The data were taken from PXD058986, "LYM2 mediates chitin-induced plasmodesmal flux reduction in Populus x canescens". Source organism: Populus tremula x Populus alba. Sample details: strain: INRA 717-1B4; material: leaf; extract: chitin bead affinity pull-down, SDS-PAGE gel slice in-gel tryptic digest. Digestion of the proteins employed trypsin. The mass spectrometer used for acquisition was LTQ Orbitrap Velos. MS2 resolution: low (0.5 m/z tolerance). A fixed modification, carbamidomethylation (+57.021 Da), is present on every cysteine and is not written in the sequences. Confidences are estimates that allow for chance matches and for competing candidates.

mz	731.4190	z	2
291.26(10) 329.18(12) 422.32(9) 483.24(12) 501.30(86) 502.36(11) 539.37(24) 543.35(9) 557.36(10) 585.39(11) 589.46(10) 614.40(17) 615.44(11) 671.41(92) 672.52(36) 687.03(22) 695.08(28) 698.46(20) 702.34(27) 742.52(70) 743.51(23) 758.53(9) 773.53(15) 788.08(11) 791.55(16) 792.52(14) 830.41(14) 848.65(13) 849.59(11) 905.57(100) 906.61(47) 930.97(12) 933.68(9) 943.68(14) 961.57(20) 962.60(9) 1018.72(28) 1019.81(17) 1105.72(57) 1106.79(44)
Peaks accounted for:
291.26,y3
501.30,y5
614.40,y6
671.41,y7
742.52,y8
905.57,y9
1018.72,y10
1105.72,y11
557.36,b6
791.55,b8
848.65,b9
961.57,b10
539.37,b6-H2O
702.34,b7-H2O
773.53,b8-H2O
830.41,b9-H2O
943.68,b10-H2O
329.18,a4
502.36,y5 M+1
672.52,y7 M+1
743.51,y8 M+1
906.61,y9 M+1
962.60,b10 M+1
1019.81,y10 M+1
1106.79,y11 M+1
Likeliest peptide: LSGVSLYAGLPLSGK [near certain]
Elemental formula: C67H112N16O20
Calculated monoisotopic mass: 1460.8239 Da
Mass error: -0.3 ppm
Explained intensity: 80%
Backbone bonds with an ion: 8 of 14